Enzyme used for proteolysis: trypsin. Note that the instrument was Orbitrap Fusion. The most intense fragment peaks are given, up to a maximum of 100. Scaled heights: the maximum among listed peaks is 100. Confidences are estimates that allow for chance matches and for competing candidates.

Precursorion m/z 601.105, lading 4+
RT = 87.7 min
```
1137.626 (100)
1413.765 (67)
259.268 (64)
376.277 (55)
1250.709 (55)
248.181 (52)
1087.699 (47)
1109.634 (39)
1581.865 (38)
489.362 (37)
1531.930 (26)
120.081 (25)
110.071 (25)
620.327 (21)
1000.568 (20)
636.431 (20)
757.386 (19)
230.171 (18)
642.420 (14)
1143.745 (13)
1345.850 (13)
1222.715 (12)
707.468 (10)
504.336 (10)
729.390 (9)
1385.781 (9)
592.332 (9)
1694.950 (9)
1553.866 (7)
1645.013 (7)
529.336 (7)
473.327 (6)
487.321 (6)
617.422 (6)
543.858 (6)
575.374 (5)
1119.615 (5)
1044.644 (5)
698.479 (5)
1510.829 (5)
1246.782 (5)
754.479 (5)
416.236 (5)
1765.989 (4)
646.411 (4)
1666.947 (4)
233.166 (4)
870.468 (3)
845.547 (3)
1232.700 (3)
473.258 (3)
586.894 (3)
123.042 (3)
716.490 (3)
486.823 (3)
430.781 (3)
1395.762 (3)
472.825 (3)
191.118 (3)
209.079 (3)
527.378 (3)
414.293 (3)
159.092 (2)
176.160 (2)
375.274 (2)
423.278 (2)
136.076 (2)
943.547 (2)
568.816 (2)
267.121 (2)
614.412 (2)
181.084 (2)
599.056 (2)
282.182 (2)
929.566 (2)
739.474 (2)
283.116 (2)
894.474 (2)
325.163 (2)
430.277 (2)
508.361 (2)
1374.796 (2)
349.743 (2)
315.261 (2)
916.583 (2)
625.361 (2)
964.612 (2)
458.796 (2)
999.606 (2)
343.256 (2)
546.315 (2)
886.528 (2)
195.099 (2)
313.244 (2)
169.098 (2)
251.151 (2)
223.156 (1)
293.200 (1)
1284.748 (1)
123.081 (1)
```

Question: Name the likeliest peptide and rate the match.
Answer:
  (+229.16)-IAISGGGTGGHIYPALAFIK(+229.16): high, 99%

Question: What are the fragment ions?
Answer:
imm. H: 110.071
imm. F: 120.081
imm. Y: 136.076
int(PA): 169.098
int(HI-CO): 223.156
whole tag: 230.171
int(HI): 251.151
int(PAL): 282.182
a1+: 315.261
b1+: 343.256
y1+: 376.277
b2+: 414.293
y2+: 489.362
b3+: 527.378
b4+: 614.412
y3+: 636.431
y4+: 707.468
b8+: 886.528
b9+: 943.547
b10+: 1000.568
a11+: 1109.634
b11-H2O+: 1119.615
b11+: 1137.626
a12+: 1222.715
b12-H2O+: 1232.700
b12+: 1250.709
a13+: 1385.781
b13-H2O+: 1395.762
b13+: 1413.765
b14+: 1510.829
a15+: 1553.866
b15+: 1581.865
a16+: 1666.947
b16+: 1694.950
b17+: 1765.989

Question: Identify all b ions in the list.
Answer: b1, b2, b3, b4, b8, b9, b10, b11, b12, b13, b14, b15, b16 and b17.

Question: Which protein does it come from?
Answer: UDP-N-acetylglucosamine--N-acetylmuramyl-(pentapeptide) pyrophosphoryl-undecaprenol N-acetylglucosamine transferase (murG, P37585), residues 3 to 22.

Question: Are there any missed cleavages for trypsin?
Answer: No, none.

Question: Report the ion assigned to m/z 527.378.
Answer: The signal at m/z 527.378 is annotated b3+: the first 3 residues (IAI), charge 1+.